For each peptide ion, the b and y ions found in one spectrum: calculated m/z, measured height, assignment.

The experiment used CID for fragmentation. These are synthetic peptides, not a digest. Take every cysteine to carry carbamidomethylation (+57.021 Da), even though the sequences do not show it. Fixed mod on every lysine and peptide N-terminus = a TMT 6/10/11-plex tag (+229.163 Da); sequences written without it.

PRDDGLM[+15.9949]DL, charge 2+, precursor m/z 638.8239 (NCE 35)
247.129 2 y2
357.193 15 b4^2+
394.164 5 y3
442.245 5 b6^2+
507.248 3 y4
515.763 14 b7^2+
564.270 11 y5
573.277 100 b8^2+
598.351 32 b3
679.297 5 y6
713.378 28 b4
883.484 3 b6
1030.519 2 b7

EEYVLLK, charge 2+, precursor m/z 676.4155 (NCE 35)
359.213 49 b1
376.276 68 y1
432.791 1 y5^2+
488.255 78 b2
489.360 78 y2
497.313 3 y6^2+
602.444 98 y3
651.319 71 b3
701.512 48 y4
750.387 83 b4
863.471 80 b5
864.576 100 y5
976.555 53 b6
993.618 44 y6

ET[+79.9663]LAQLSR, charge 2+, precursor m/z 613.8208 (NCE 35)
262.151 2 y2
359.213 4 b1
375.235 4 y3
503.294 8 y4
540.227 11 b2
574.331 100 y5
653.311 2 b3
687.415 47 y6
724.348 6 b4
852.407 6 b5
868.429 2 y7
965.491 2 b6
1052.523 1 b7

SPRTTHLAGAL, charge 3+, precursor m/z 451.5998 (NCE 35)
132.102 2 y1
203.139 3 y2
260.160 2 y3
285.682 1 b3^2+
331.198 2 y4
341.698 8 y7^2+
386.729 2 b5^2+
414.255 6 b2
444.282 1 y5
455.259 14 b6^2+
511.801 14 b7^2+
547.319 21 b8^2+
575.830 32 b9^2+
611.349 100 b10^2+

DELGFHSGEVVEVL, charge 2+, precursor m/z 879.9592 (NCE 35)
345.197 2 b1
474.240 1 b2
508.256 3 b7^2+
536.767 2 b8^2+
586.801 1 y11^2+
587.324 4 b3
601.288 26 b9^2+
644.345 2 b4
650.822 25 b10^2+
700.356 21 b11^2+
764.878 100 b12^2+
791.414 7 b5
814.412 71 b13^2+
928.473 7 b6
968.505 2 y9
1015.505 3 b7
1201.569 3 b9
1300.637 3 b10
1399.706 1 b11

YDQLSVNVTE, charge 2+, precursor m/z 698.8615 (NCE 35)
249.108 46 y2
348.177 4 y3
462.219 31 y4
508.260 6 b2
561.288 13 y5
636.319 4 b3
648.320 29 y6
749.403 29 b4
761.404 4 y7
836.435 31 b5
889.463 10 y8
935.504 79 b6
1004.490 2 y9
1049.547 21 b7
1148.615 100 b8
1249.663 2 b9